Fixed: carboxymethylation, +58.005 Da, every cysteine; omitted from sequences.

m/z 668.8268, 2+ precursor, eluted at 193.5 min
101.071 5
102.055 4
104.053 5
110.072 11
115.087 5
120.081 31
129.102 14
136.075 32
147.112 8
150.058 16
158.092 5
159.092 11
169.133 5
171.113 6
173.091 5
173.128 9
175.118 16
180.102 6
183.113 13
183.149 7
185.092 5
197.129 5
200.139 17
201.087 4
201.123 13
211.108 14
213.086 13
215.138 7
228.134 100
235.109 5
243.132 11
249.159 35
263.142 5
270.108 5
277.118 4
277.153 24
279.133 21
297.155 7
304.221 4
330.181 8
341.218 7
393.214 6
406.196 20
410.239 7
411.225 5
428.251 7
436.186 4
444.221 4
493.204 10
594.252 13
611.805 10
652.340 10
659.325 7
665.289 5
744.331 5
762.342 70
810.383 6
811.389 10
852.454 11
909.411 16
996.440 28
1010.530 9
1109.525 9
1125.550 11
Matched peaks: 147.11 is y1, 436.19 is y3, 493.20 is y4, 594.25 is y5, 665.29 is y6, 762.34 is y7, 909.41 is y8, 996.44 is y9, 1109.53 is y10, 228.13 is b2, 341.22 is b3, 428.25 is b4, 129.10 is y1-H2O, 744.33 is y7-H2O, 211.11 is b2-NH3, 410.24 is b4-H2O, 411.23 is b4-NH3, 200.14 is a2, 173.09 is internal AT, 173.13 is internal IS-CO, 183.11 is internal IS-H2O, 201.12 is internal IS, 235.11 is internal SF, 101.07 is immonium Q, 120.08 is immonium F
Proposed peptide: LNISFPATGCQK (prob. 90%)
Modifications: only the fixed ones; Chemical formula: C58H93N15O19S; Precursor error: -7.7 ppm; Share of listed intensity explained: 52%; Measured neutral mass: 1335.639 Da; Order not fixed by the main ion series: L1-N2, C10-Q11

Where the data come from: The study's record names Callithrix jacchus and Mus musculus. The study tracks how the protein composition of the postsynaptic density changes during brain development in mice (2 to 12 weeks) and common marmosets (0 to 24 months) using label-free proteomics of purified postsynaptic density fractions. This dataset holds a single marmoset brain run, so it supports no within-dataset comparison. Digestion protease: trypsin. MS2 spectra: HCD, acquired on Q Exactive HF-X.